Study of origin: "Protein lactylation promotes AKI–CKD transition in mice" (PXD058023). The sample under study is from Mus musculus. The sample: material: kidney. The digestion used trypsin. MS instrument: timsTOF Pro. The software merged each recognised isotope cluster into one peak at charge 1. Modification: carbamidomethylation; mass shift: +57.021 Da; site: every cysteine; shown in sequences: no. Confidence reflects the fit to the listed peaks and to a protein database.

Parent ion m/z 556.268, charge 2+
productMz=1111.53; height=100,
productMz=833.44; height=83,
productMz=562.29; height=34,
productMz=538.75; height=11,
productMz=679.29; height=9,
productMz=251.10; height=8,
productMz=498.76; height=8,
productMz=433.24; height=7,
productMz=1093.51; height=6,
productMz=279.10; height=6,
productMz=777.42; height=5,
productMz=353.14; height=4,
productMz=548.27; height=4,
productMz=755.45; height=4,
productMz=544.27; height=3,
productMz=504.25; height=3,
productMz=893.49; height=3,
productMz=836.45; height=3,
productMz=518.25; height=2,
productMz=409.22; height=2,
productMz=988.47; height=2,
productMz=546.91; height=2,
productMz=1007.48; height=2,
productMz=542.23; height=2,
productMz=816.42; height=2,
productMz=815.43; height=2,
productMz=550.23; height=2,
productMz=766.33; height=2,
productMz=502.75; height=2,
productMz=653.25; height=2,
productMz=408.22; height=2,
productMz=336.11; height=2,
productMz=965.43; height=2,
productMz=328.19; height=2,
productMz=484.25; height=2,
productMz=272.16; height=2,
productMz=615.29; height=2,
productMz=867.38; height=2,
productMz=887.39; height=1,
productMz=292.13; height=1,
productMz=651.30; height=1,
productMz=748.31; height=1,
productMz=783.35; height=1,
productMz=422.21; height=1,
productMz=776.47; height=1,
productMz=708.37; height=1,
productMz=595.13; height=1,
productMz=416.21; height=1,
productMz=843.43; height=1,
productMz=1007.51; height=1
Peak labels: p 1111.53, y7 833.44, y5 562.29, b5 679.29, a2 251.10, y8(2+) 498.76, y4 433.24, b2 279.10, y5-H2O 544.27, y7-NH3 816.42, y7-H2O 815.43, b6 766.33, y7-H2O(2+) 408.22, b8 965.43, int. GK[hydroxyisobutyryl] 272.16, a5 651.30, b6-H2O 748.31, y4-NH3 416.21
Rank 1: DYGK[hydroxyisobutyryl]ESQAK 0.85 or other 0.15
Modified residues: hydroxyisobutyrylation on K4
Formula: C47H74N12O19
Calculated mass: 1110.5193 Da
Share of listed intensity explained: 77%
From protein: Small ribosomal subunit protein eS12 (Rps12, P63323)
Residues: 113-121
Order not fixed by the main ion series: G3-K4, Q7-A8